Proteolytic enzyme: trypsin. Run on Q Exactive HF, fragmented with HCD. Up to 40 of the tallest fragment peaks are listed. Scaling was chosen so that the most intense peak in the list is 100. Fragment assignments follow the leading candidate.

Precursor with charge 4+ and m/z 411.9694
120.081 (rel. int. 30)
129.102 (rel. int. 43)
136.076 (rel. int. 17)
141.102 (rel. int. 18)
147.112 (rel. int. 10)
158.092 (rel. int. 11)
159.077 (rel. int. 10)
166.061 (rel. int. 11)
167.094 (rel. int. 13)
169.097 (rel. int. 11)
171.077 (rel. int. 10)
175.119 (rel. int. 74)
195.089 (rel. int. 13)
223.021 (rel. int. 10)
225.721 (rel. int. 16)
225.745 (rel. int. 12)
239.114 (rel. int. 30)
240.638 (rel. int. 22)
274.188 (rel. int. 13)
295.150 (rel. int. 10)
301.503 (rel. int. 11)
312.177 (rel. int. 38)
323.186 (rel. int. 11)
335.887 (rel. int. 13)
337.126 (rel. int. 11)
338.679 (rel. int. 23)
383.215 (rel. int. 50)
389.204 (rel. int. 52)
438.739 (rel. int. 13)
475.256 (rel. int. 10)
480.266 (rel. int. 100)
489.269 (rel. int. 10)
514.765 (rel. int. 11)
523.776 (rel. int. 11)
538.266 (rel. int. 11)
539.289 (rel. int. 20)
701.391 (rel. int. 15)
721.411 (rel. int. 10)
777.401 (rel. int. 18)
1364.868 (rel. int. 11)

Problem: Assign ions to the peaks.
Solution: y(1) +R = 175.12, y(2) +H = 312.18, y(3) +A = 383.22, y(4) +P = 480.27, y(4) 2+ = 240.64, b(2) +TH = 239.11, b(7) = 777.40, b(7) 2+ = 389.20, b(8) 2+ +V = 438.74, y(1)-NH3 = 158.09, y(2)-NH3 = 295.15, b(10)-H2O 2+ = 523.78, int. PA-CO = 141.10, int. HG-CO = 167.09, int. PA = 169.10, int. HG = 195.09

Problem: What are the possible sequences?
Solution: THGRPLDVTSTPAHR [firm]

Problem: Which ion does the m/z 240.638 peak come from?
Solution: m/z 240.638 is labelled y(4) 2+, which refers to the last 4 residues (PAHR), charge 2+.

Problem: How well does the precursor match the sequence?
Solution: The mass error is -0.4 ppm, as the calculated m/z is 411.9696.